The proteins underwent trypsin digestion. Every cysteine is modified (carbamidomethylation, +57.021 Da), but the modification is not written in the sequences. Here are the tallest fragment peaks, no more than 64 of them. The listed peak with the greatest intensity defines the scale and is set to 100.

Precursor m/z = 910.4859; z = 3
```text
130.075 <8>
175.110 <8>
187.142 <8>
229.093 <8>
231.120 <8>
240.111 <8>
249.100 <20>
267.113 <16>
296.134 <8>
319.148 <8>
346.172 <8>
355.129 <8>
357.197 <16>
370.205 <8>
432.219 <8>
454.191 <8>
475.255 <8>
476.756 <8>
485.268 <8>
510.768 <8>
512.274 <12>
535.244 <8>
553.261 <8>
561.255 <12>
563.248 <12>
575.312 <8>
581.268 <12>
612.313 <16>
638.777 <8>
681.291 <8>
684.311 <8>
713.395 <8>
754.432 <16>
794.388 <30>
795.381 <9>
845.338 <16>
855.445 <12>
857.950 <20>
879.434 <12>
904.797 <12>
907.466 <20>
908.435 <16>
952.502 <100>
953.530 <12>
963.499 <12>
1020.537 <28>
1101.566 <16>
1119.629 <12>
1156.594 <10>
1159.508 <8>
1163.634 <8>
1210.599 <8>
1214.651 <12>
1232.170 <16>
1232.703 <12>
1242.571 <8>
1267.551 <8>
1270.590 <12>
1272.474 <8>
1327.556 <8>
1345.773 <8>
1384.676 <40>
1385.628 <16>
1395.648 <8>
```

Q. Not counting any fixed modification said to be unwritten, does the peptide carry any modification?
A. Nope.

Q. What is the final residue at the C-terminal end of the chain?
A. Arginine (R).

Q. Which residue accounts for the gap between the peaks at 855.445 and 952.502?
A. Observed 97.057, residue mass 97.053, matched to proline (P).

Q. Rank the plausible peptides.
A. EHGGSIVNIIVLLNNGFPTAAHTGAAR
ID confidence: 0.99
Close rivals: n/a

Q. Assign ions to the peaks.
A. int NN = 229.093; b2-H2O = 249.100; b2 = 267.113; a3 = 296.134; y5 = 475.255; y10++ = 476.756; b10++ = 510.768; b6-H2O = 563.248; b6 = 581.268; y6 = 612.313; b8 = 794.388; y9 = 855.445; precursor-NH3+++ = 904.797; b9 = 907.466; y10 = 952.502; b10 = 1020.537; b11 = 1119.629; y12 = 1156.594; y25++ = 1232.170; b12 = 1232.703; b13 = 1345.773; y14 = 1384.676